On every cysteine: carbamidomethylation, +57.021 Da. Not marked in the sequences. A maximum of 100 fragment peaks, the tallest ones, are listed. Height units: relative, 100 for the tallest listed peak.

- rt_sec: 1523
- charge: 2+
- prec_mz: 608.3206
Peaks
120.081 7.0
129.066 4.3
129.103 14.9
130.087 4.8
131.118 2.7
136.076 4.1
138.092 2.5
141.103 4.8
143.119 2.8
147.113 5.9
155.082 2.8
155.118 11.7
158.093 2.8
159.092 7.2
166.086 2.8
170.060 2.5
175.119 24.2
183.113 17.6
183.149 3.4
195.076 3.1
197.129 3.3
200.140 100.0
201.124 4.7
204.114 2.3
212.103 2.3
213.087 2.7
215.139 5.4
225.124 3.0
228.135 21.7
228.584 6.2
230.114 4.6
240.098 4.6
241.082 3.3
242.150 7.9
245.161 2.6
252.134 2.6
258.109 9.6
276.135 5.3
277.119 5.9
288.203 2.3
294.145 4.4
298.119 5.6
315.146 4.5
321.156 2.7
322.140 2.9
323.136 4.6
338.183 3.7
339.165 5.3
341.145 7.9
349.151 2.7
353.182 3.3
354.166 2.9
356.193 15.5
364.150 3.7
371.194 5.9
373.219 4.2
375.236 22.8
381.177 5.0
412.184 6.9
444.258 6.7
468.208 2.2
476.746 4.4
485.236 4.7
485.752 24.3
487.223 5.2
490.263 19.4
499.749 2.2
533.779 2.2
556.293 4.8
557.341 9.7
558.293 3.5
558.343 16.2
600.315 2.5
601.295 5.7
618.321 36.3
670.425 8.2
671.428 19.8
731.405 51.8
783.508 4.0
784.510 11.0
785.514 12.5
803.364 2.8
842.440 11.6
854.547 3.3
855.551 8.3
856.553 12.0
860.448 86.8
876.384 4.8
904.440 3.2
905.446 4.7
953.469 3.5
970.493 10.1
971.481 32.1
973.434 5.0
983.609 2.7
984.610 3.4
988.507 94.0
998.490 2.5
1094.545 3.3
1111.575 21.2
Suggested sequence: NLQELQDSIR - 0.99
Precursor mass error: +0.9 ppm
Matched intensity: 63%
Backbone bonds with an ion: 8 of 9
Protein: Centrosomal protein of 120 kDa (CEP120, Q8N960)
Protein positions: 747-756
Taxon: Homo sapiens
Measured neutral mass: 1214.627 Da
Residues the ladder does not order: N1-L2
Peak identities: 158.093 [y1-NH3] | 175.119 [y1] | 183.113 [internal-SI-H2O] | 200.140 [a2] | 201.124 [internal-SI] | 228.135 [b2] | 230.114 [internal-QE-CO] | 240.098 [internal-QE-H2O] | 242.150 [internal-LQ] | 258.109 [internal-QE] | 288.203 [y2] | 338.183 [b3-H2O] | 339.165 [b3-NH3] | 353.182 [internal-LQE-H2O] | 356.193 [b3] | 371.194 [internal-LQE] | 375.236 [y3] | 468.208 [b4-NH3] | 485.236 [b4] | 485.752 [y8-H2O 2+] | 490.263 [y4] | 600.315 [y5-H2O] | 601.295 [y5-NH3] | 618.321 [y5] | 731.405 [y6] | 842.440 [y7-H2O] | 860.448 [y7] | 970.493 [y8-H2O] | 971.481 [y8-NH3] | 988.507 [y8]
Another precursor seems to contribute: ETQALILAPTR, charge 2, m/z 606.85; its peaks: 373.219 [y3] | 444.258 [y4] | 557.341 [y5] | 670.425 [y6] | 783.508 [y7] | 854.547 [y8]

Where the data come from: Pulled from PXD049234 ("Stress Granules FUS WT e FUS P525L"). The sample was sourced from Homo sapiens. Experimental condition: material: stress granule immunoprecipitate; genotype: FUS wild type; treatment: anti-GFP pull-down (GFP-G3BP1); stress: sodium arsenite 0.5 mM. Proteolysis was carried out with trypsin. Recorded with HCD fragmentation (instrument: Orbitrap Exploris 480).